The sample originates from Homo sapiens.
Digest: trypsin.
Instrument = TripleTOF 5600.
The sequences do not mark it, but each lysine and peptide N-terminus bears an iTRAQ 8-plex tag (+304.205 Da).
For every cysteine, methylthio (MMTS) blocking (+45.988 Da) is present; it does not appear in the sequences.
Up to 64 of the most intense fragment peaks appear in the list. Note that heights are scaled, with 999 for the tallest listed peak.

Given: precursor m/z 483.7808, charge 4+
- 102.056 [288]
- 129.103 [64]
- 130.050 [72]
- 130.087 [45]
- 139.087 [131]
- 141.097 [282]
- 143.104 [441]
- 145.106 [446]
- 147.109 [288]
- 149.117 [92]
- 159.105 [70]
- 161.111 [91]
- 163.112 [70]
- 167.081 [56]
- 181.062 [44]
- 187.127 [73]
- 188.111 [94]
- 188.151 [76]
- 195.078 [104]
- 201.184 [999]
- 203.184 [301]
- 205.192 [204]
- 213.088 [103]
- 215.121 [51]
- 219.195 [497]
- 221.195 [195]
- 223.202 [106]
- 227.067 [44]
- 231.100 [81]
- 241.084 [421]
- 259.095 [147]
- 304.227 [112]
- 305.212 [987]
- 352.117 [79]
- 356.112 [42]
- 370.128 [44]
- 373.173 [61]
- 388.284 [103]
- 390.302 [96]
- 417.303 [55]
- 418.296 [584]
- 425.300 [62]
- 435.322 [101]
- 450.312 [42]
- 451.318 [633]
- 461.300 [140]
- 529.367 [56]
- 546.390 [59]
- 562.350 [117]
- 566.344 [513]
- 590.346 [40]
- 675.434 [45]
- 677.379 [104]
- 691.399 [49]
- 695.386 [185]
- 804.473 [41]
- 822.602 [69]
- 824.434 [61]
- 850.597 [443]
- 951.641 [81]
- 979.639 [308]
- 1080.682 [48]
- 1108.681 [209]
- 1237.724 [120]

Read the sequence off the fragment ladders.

A precursor at m/z 483.7808 with charge 4+ means a neutral mass of 1931.094 Da.

Reading from the C-terminal end, the y series starts at water plus a proton (19.018):
y1 451.318: +432.300 = K(+304.21)
y2 566.344: +115.026 = D
y3 695.386: +129.042 = E
y4 824.434: +129.048 = E
MH+ exceeds the last y ion by 1107.67, corresponding to a gap, not read here

b series, read from the N-terminus, starting from a proton (1.007):
b1 418.296: +417.289 = L/I with the terminal +304.21
b2 850.597: +432.301 = K(+304.21)
b3 979.639: +129.042 = E
b4 1108.681: +129.042 = E
b5 1237.724: +129.043 = E
Spacing between the final b ion and MH+ minus water: 676.37 = a gap, not read here

The peptide comes out as LKEEEEDK, calculated mass 1931.098 Da. The mass differences alone cannot distinguish L from I.

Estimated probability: 99%
Ion assignments:
ion	m/z
E immonium	102.06
cleaved tag	305.21
a(1)	390.30
b(1)	418.30
y(1)	451.32
y(2)	566.34
y(3)-H2O	677.38
y(3)	695.39
a(2)	822.60
y(4)	824.43
b(2)	850.60
a(3)	951.64
b(3)	979.64
a(4)	1080.68
b(4)	1108.68
b(5)	1237.72